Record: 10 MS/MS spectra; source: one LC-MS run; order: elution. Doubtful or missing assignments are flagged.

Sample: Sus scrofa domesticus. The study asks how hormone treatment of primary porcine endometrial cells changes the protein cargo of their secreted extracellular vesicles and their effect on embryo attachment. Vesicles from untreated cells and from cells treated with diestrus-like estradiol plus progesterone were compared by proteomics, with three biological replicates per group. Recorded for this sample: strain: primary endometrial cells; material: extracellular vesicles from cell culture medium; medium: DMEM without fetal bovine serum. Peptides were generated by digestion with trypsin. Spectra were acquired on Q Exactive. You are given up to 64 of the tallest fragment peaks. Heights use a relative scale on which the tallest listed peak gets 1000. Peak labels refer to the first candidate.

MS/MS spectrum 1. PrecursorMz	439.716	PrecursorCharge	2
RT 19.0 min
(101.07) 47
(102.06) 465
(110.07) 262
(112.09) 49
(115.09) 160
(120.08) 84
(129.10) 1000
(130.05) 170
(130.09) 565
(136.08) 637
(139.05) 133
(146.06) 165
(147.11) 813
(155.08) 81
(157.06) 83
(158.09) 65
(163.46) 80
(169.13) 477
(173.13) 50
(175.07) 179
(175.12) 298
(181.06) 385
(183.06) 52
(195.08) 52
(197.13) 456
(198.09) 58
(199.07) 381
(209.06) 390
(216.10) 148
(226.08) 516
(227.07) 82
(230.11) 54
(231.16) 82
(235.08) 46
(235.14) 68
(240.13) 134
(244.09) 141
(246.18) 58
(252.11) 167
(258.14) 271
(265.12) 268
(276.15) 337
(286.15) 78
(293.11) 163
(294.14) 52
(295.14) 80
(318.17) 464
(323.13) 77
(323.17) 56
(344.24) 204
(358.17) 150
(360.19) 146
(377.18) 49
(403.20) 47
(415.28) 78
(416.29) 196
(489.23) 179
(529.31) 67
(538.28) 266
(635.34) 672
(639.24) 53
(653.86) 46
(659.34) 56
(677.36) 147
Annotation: a1 = 102.06, y1-H2O = 129.10, y1-NH3 = 130.09, immonium Y = 136.08, y1 = 147.11, internal PV-CO = 169.13, internal PV = 197.13, a2 = 216.10, b2-H2O = 226.08, b2-NH3 = 227.07, b2 = 244.09, y2-H2O = 258.14, internal YE-CO = 265.12, y2 = 276.15, internal YE = 293.11, y5^2+ = 318.17, b3-H2O = 323.13, internal PVY = 360.19, internal PVYE = 489.23, y4 = 538.28, y5 = 635.34
Proposed peptide: ENPVYEK
How sure: tentative, 40%

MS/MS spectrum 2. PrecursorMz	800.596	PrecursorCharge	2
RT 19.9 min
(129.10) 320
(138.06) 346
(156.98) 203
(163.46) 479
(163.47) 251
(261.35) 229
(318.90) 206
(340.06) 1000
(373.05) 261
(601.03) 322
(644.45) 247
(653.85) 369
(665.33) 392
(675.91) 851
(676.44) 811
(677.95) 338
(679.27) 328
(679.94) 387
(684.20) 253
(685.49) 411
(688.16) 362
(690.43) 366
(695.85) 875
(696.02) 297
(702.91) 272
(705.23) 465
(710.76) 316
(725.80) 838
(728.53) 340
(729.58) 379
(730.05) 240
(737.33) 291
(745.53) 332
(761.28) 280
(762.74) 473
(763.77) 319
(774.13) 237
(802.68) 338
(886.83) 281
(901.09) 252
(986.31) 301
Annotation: nothing assigned
Proposed peptide: unknown

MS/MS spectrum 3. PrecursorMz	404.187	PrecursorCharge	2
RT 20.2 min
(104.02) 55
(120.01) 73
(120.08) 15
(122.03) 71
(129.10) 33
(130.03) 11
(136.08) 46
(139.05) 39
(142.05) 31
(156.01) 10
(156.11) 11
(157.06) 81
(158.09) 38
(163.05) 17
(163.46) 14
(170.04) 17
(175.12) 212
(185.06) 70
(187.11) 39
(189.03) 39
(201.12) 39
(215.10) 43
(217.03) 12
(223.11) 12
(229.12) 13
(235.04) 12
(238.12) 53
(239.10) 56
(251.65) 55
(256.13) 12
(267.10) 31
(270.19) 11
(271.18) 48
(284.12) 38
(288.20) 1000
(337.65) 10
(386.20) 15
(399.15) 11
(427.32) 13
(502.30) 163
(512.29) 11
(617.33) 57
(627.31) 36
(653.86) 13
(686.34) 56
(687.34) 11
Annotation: nothing assigned
Proposed peptide: no confident match

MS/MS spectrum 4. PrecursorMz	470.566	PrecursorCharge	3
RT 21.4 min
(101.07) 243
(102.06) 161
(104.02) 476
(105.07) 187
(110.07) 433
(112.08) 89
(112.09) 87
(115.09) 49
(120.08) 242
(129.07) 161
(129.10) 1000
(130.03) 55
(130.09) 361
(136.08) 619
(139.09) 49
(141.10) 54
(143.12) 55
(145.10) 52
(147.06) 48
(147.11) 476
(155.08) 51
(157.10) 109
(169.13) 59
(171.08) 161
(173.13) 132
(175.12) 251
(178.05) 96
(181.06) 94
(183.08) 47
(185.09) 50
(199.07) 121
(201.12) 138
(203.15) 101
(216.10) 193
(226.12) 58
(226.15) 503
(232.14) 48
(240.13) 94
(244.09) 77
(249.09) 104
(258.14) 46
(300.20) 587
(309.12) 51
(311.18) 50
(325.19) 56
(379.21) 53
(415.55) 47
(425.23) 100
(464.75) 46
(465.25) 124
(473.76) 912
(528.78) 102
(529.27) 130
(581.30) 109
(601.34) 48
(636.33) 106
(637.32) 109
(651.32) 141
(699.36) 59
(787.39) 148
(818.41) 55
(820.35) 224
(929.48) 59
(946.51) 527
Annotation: immonium Q = 101.07, immonium R-NH3 = 112.09, immonium F = 120.08, y1-H2O = 129.10, y1-NH3 = 130.09, y1 = 147.11, b2-CH4SO = 185.09, b2 = 249.09, internal PGR = 311.18, y8^2+ = 425.23, y9-H2O^2+ = 464.75, y9-NH3^2+ = 465.25, y9^2+ = 473.76, y10-H2O^2+ = 528.78, y10-NH3^2+ = 529.27, y11^2+ = 581.30, y6 = 636.33, y9-NH3 = 929.48, y9 = 946.51
Proposed peptide: M[Oxidation]TSQPGRPFGSTK
How sure: fair, 70%

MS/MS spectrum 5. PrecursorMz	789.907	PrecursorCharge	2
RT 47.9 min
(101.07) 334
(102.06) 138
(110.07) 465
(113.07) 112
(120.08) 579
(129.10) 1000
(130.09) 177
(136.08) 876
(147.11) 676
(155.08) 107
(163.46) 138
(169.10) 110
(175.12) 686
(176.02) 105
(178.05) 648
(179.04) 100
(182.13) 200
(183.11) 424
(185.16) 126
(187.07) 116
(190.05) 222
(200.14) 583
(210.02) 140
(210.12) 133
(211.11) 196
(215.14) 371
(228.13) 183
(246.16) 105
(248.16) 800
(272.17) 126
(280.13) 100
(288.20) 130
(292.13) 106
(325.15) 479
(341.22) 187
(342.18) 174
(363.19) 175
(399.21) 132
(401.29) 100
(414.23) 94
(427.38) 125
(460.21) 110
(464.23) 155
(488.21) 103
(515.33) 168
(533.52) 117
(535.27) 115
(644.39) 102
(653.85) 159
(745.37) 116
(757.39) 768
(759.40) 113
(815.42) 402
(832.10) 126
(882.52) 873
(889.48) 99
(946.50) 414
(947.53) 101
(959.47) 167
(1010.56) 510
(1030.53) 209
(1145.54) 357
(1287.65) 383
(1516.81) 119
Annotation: a1 = 101.07, immonium Y = 136.08, y1 = 175.12, a2 = 200.14, b2-H2O = 210.12, b2-NH3 = 211.11, b2 = 228.13, y2 = 288.20, b3-NH3 = 325.15, internal NLI = 341.22, b3 = 342.18, y3 = 401.29, b4-NH3 = 488.21, y4 = 515.33, y8-CH4SO = 882.52, y7 = 889.48, y8 = 946.50
Proposed peptide: QVNYQGQM[Oxidation]VNLIR
How sure: good, 95%
Cleavages seen: 8 of 12; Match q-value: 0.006

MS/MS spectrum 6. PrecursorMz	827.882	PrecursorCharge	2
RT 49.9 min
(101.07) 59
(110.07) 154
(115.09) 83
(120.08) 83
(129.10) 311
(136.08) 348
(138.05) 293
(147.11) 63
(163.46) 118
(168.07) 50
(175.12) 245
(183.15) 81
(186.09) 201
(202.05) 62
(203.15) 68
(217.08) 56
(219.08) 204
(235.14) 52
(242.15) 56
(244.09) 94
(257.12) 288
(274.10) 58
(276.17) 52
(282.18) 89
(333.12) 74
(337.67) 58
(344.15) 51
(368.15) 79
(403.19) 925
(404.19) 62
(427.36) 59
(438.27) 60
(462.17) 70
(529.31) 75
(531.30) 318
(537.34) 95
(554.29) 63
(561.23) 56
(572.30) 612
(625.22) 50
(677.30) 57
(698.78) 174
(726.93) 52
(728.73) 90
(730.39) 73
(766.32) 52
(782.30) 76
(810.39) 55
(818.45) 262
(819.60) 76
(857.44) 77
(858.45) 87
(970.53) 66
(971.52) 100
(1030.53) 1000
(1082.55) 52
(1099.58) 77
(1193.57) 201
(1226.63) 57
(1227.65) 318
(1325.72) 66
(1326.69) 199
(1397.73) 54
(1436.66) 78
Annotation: immonium Y = 136.08, y1 = 175.12, b2 = 219.08, b3 = 333.12, b4 = 462.17, b5-CH4SO = 561.23, b5 = 625.22, y7 = 818.45, y9 = 1030.53
Proposed peptide: AM[+15.9949]NEYPDSC[+71.0371]AVLVR
How sure: fair, 70%
Likely also present: GQAAVQQLQAEGLSPR, 2+, precursor 826.94. Ions: b2 = 186.09, b3 = 257.12, y5 = 529.31, y9 = 970.53, y12 = 1325.72

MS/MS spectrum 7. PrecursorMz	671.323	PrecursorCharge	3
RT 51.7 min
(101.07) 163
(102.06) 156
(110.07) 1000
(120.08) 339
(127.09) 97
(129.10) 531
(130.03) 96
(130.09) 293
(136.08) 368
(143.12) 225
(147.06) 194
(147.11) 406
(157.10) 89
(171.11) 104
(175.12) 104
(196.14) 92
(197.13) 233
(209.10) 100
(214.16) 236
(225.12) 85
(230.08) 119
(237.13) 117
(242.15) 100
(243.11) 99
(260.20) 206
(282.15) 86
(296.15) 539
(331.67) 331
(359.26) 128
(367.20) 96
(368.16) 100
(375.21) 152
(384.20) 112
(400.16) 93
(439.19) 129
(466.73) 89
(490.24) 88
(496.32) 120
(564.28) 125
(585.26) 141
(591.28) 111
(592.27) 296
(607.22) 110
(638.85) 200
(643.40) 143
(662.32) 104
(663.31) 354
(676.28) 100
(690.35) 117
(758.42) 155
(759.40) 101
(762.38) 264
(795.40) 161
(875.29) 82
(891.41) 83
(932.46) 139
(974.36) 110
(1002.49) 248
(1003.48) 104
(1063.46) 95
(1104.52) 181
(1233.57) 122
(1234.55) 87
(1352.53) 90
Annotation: a1 = 101.07, immonium E = 102.06, immonium H = 110.07, immonium F = 120.08, y1-H2O = 129.10, y1-NH3 = 130.09, internal AV-CO = 143.12, y1 = 147.11, internal AV = 171.11, internal HA = 209.10, a2 = 214.16, b2-NH3 = 225.12, internal HV = 237.13, b2 = 242.15, y2 = 260.20, b5-H2O^2+ = 296.15, b6-H2O^2+ = 331.67, y3 = 359.26, internal TEH = 368.16, internal FHV = 384.20, internal DFH = 400.16, internal TEHA = 439.19, y7^2+ = 466.73, y4 = 496.32, b5-H2O = 591.28, b5-NH3 = 592.27, y5 = 643.40, b6-H2O = 662.32, b6-NH3 = 663.31, b12-H2O^2+ = 676.28, y6 = 758.42, b7-NH3 = 762.38, b8-NH3 = 891.41, y7 = 932.46, b10-NH3 = 1063.46, y9 = 1104.52, y10 = 1233.57, b12-NH3 = 1352.53
Proposed peptide: QLTEHAVEGDC[+71.0371]DFHVLK
How sure: good, 90%

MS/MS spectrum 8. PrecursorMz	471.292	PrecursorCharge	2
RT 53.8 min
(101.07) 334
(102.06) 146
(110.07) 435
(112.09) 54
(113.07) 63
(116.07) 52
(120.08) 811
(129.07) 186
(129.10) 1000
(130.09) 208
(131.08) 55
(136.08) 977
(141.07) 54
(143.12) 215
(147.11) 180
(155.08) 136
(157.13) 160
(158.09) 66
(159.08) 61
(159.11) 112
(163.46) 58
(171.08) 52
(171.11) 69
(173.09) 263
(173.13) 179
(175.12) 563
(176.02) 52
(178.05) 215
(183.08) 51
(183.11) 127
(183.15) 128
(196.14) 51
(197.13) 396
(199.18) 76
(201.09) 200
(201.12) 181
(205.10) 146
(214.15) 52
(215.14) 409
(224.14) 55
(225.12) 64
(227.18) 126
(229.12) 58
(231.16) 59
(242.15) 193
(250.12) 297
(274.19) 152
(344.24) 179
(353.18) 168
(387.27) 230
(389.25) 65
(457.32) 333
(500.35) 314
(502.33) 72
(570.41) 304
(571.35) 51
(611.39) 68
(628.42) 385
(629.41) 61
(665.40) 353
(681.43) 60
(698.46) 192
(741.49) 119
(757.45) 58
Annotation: immonium Q = 101.07, a1 = 102.06, immonium R-NH3 = 112.09, y1-NH3 = 158.09, a2 = 173.09, y1 = 175.12, b2-H2O = 183.08, b2 = 201.09, y2 = 274.19, y3 = 387.27, y4 = 500.35, y5-NH3 = 611.39, y5 = 628.42, y6 = 741.49
Proposed peptide: EAIQLIVR
How sure: good, 95%
Cleavages seen: 6 of 7; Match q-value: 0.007

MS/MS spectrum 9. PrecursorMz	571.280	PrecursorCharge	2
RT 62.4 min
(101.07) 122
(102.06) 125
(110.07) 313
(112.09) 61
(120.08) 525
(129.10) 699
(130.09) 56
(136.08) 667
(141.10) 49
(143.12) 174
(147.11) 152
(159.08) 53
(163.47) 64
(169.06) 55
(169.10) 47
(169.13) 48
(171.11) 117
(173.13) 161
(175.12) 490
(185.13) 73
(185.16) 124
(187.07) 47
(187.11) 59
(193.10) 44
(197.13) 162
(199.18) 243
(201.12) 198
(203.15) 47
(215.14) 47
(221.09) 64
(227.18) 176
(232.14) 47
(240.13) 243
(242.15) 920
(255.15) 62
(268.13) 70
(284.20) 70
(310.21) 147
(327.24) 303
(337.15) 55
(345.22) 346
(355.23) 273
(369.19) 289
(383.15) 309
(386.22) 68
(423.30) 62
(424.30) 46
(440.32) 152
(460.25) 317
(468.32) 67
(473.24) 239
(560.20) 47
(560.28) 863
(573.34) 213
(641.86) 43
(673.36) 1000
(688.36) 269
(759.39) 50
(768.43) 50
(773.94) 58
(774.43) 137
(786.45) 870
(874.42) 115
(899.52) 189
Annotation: nothing assigned
Proposed peptide: unassigned
Several fragments fit a peptide of similar m/z: AGLLLLSSPNR, 2+, precursor 570.84. Ions: y1 = 175.12, b3 = 242.15, b4 = 355.23, y3 = 386.22, b5 = 468.32, y4 = 473.24, y5 = 560.28, y6 = 673.36, y7 = 786.45

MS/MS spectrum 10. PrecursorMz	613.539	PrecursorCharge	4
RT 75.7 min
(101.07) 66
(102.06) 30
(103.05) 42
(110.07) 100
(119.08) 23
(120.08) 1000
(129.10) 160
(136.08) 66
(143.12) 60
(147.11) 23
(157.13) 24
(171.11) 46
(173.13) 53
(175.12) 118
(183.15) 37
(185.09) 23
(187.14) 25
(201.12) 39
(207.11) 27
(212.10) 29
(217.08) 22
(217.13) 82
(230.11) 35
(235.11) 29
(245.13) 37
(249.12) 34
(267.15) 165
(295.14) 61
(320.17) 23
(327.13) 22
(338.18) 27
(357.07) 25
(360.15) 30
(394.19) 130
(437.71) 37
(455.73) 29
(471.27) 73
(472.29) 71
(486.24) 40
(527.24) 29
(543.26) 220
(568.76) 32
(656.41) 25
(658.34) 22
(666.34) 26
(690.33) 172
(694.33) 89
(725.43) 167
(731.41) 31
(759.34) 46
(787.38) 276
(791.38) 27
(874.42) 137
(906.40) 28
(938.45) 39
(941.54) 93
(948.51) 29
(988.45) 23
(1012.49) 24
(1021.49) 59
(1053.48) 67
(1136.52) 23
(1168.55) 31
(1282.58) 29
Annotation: nothing assigned
Proposed peptide: no reliable match
Several fragments fit a peptide of similar m/z: FFNREPFDTQFFSPFGSSHR, 4+, precursor 613.29. Ions: y1 = 175.12, b2 = 295.14, y4 = 486.24, y5 = 543.26, y6 = 690.33, b5 = 694.33, y7 = 787.38, b6 = 791.38, y8 = 874.42, b7 = 938.45, y9 = 1021.49, b8 = 1053.48, y10 = 1168.55, b10 = 1282.58